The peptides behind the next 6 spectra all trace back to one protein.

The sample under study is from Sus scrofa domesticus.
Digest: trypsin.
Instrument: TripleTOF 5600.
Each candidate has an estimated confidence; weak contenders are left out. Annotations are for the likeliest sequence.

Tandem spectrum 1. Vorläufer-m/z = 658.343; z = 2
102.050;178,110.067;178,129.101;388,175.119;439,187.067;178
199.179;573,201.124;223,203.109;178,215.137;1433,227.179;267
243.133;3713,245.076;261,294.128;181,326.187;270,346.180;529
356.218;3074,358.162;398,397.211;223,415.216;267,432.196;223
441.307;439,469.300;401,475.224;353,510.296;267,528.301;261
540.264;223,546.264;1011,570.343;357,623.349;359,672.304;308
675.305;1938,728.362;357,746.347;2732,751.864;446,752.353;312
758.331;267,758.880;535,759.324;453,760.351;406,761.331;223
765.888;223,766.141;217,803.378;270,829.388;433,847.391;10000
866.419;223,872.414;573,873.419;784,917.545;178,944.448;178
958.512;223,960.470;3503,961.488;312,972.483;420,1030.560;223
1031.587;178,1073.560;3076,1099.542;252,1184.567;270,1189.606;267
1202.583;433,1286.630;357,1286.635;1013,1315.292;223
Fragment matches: [(175.119, "y1 +R"), (346.180, "y3 +GN"), (475.224, "y4 +E"), (546.264, "y5 +A"), (675.305, "y6 +E"), (746.347, "y7 +A"), (847.391, "y8 +T"), (960.470, "y9 +I"), (1073.560, "y10 +L"), (1202.583, "y11 +E"), (243.133, "b2 +LE"), (356.218, "b3 +L"), (469.300, "b4 +I"), (570.343, "b5 +T"), (829.388, "y8-18"), (215.137, "a2"), (441.307, "a4"), (415.216, "int. ITAE")]
First choice: LELITAEAEGNR
How sure: 99%

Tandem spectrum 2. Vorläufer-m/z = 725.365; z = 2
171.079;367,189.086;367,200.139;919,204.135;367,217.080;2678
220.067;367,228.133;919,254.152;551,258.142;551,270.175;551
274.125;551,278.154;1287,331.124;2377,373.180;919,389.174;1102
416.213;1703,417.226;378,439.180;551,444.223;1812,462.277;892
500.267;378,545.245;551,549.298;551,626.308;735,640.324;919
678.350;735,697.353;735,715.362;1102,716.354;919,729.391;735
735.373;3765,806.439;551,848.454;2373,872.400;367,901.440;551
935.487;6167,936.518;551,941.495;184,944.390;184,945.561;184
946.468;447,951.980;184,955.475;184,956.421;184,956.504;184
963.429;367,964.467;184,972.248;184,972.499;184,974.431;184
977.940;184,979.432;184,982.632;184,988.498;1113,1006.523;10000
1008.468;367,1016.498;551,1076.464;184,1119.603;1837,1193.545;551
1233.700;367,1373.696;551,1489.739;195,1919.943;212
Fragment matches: [(278.154, "y2 +MK"), (462.277, "y4 +LA"), (549.298, "y5 +S"), (678.350, "y6 +E"), (735.373, "y7 +G"), (848.454, "y8 +L"), (935.487, "y9 +S"), (1006.523, "y10 +A"), (1119.603, "y11 +I"), (217.080, "b2 +SE"), (331.124, "b3 +N"), (715.362, "b7"), (901.440, "b9 +GE"), (416.213, "y8-17^2+"), (697.353, "b7-18"), (189.086, "a2"), (716.354, "precursor-18^2+"), (200.139, "int. NI-28"), (228.133, "int. NI")]
First choice: SENIASLGESLAMK
How sure: 99%

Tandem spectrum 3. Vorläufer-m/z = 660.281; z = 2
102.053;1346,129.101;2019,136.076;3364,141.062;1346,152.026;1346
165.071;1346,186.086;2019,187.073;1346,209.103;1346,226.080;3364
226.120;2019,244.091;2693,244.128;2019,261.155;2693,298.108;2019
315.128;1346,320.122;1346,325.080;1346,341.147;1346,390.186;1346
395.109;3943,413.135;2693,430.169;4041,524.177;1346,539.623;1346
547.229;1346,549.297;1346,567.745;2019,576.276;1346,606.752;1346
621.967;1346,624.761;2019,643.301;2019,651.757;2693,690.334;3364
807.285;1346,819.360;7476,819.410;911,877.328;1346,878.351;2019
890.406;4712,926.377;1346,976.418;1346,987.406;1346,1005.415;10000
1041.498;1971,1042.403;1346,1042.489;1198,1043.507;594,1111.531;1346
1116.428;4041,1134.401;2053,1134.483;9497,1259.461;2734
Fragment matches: [(261.155, "y2 +NK"), (576.276, "y4 +WE"), (690.334, "y5 +N"), (819.360, "y6 +E"), (890.406, "y7 +A"), (1005.415, "y8 +D"), (1134.483, "y9 +E"), (567.745, "y9^2+"), (624.761, "y10^2+ +N"), (186.086, "b2 +AN"), (315.128, "b3 +E"), (129.101, "y1-18"), (244.128, "y2-17"), (987.406, "y8-18"), (298.108, "b3-17"), (413.135, "b4-17"), (651.757, "precursor-17^2+"), (226.080, "int. NE-18"), (244.091, "int. NE"), (430.169, "int. ENW")]
First choice: ANEDAENWENK
How sure: 99%

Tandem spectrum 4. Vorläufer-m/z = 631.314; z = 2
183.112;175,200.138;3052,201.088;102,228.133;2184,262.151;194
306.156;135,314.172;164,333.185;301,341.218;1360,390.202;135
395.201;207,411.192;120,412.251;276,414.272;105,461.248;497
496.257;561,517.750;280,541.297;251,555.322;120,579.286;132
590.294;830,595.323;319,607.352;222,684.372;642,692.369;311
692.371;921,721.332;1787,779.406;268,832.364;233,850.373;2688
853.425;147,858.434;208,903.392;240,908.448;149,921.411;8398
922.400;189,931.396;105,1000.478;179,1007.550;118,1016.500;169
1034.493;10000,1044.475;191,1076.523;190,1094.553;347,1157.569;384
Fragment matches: [(262.151, "y2 +SR"), (333.185, "y3 +A"), (461.248, "y4 +Q"), (590.294, "y5 +E"), (721.332, "y6 +M"), (850.373, "y7 +E"), (921.411, "y8 +A"), (1034.493, "y9 +I"), (517.750, "y9^2+"), (228.133, "b2 +NI"), (341.218, "b3 +I"), (412.251, "b4 +A"), (541.297, "b5 +E"), (1000.478, "b9"), (832.364, "y7-18"), (903.392, "y8-18"), (200.138, "a2"), (201.088, "int. AE"), (314.172, "int. IAE")]
First choice: NIIAEMEQASR
How sure: 99%

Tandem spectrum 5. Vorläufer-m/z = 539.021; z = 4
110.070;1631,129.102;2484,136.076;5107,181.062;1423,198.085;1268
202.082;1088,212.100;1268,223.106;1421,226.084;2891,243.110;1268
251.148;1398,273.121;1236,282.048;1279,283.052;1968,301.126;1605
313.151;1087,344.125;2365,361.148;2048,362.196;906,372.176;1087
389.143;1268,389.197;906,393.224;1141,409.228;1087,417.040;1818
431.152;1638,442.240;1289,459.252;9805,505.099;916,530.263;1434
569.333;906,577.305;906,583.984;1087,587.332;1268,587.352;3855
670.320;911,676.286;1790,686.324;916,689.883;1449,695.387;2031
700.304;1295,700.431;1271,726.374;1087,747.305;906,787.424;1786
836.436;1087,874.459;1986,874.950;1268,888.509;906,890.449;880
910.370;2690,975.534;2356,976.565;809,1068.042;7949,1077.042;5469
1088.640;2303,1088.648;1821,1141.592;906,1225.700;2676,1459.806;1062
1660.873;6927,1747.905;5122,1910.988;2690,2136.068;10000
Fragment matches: [(362.196, "y3 +NTK"), (459.252, "y4 +P"), (587.352, "y5 +K"), (700.431, "y6 +I"), (888.509, "y8 +ST"), (975.534, "y9 +S"), (1088.640, "y10 +L"), (1225.700, "y11 +H"), (409.228, "y11^3+"), (1459.806, "y13 +AY"), (787.424, "y14^2+ +N"), (1660.873, "y15 +S"), (1747.905, "y16 +S"), (874.459, "y16^2+"), (1910.988, "y17 +Y"), (243.110, "b2 +QN"), (129.102, "y1-18"), (569.333, "y5-18"), (226.084, "b2-17"), (389.143, "b3-17"), (747.305, "b7-18"), (910.370, "b8-18"), (1077.042, "precursor^2+"), (202.082, "int. SN"), (273.121, "int. SNA"), (313.151, "int. PNT"), (110.070, "H immonium"), (136.076, "Y immonium")]
First choice: QNYSSNAYHLSSTIKPNTK
How sure: 99%

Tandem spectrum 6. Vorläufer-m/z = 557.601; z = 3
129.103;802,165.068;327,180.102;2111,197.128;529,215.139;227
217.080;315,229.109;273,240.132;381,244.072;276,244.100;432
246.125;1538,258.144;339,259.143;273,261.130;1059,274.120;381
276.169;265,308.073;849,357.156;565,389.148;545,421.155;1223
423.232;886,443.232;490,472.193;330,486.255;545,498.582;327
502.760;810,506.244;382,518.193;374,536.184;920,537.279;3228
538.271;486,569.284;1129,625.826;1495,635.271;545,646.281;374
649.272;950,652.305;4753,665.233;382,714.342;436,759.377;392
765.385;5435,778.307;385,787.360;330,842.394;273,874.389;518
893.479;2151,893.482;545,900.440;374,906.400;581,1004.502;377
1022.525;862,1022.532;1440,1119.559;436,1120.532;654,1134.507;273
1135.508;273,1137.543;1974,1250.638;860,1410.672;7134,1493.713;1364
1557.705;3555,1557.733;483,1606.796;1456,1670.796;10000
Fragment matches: [(276.169, "y2 +TR"), (423.232, "y3 +F"), (537.279, "y4 +N"), (652.305, "y5 +D"), (765.385, "y6 +I"), (893.482, "y7 +K"), (1022.525, "y8 +E"), (1137.543, "y9 +D"), (569.284, "y9^2+"), (1250.638, "y10 +L"), (625.826, "y10^2+"), (1410.672, "y11 +C(cam)"), (1557.705, "y12 +M(ox)"), (261.130, "b2 +IM(ox)"), (421.155, "b3 +C(cam)"), (649.272, "b5 +LD"), (778.307, "b6 +E"), (906.400, "b7 +K"), (1134.507, "b9 +ID"), (259.143, "y2-17"), (635.271, "y5-17"), (1004.502, "y8-18"), (502.760, "y8-18^2+"), (1119.559, "y9-18"), (1120.532, "y9-17"), (1493.713, "y12-64"), (197.128, "b2-64"), (357.156, "b3-64"), (1670.796, "precursor"), (240.132, "int. EK-18"), (246.125, "int. C(cam)L-28"), (258.144, "int. EK"), (274.120, "int. C(cam)L"), (308.073, "int. M(ox)C(cam)"), (389.148, "int. C(cam)LD"), (486.255, "int. LDEK"), (518.193, "int. C(cam)LDE"), (536.184, "int. M(ox)C(cam)LD"), (1135.508, "b9 isotope")]
First choice: IM(ox)C(cam)LDEKIDNFTR
How sure: 99%

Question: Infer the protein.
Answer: Testis specific 10 (TSGA10, A0A8D1HWX1).

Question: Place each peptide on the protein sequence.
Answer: IMCLDEKIDNFTR (429-441), SENIASLGESLAMK (475-488), NIIAEMEQASR (497-507), ANEDAENWENK (614-624), LELITAEAEGNR (637-648), QNYSSNAYHLSSTIKPNTK (845-863).

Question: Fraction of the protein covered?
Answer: Sequence coverage is 9% (80 of 892 residues).